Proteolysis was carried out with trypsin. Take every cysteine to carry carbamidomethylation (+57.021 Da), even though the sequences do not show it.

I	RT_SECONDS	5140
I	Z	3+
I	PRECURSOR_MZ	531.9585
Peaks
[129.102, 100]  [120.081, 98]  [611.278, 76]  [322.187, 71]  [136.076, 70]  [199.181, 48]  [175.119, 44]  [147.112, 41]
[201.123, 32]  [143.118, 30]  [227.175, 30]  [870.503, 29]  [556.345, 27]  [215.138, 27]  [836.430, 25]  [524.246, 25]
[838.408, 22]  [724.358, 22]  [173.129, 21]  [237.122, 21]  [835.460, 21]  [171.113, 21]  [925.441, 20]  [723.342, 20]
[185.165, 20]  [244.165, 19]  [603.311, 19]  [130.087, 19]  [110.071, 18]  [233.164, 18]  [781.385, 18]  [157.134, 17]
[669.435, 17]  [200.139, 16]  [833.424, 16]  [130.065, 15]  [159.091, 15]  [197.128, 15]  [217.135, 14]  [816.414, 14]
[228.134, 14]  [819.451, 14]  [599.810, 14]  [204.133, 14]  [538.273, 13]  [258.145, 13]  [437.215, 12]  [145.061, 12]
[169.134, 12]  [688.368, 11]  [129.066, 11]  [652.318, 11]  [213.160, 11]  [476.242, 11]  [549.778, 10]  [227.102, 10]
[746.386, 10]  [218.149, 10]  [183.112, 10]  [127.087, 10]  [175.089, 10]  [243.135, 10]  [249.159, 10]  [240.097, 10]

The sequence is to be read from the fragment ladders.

Taking the precursor at m/z 531.9585 with its charge of 3+, we get a neutral mass of 1592.854 Da.

Reading from the C-terminal end, the y series starts at water plus a proton (19.018):
y1 175.119: +156.101 = R
y2 322.187: +147.068 = F
y3 437.215: +115.028 = D
y4 524.246: +87.031 = S
y5 611.278: +87.032 = S
y6 724.358: +113.080 = L/I
y7 781.385: +57.027 = G
y8 838.408: +57.023 = G
y9 925.441: +87.033 = S
Last y ion to whole peptide (MH+): 668.42 = a gap, left open

b-ion ladder, read starting at the N-terminus, from a single proton (1.007):
b ion 556.345: +555.338 = a gap, left open
b ion 669.435: +113.090 = L/I
b ion 870.503: +201.068 = a mass that would fit N + S

Putting the steps together: <gap 555.338>LSGGLSSDFR. This is not a full sequence. Read L as L or I.

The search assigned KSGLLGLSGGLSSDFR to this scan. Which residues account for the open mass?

555.338 = KSGLLG (calculated 555.338)
Peptide mass: 1592.852 Da (calculated).

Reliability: very high, 99%
Fragment matches: 175.119 is y(1), 322.187 is y(2), 437.215 is y(3), 524.246 is y(4), 611.278 is y(5), 724.358 is y(6), 781.385 is y(7), 838.408 is y(8), 925.441 is y(9), 556.345 is b(6), 669.435 is b(7), 870.503 is b(10), 228.134 is internal GGL, 258.145 is internal SGL, 120.081 is immonium F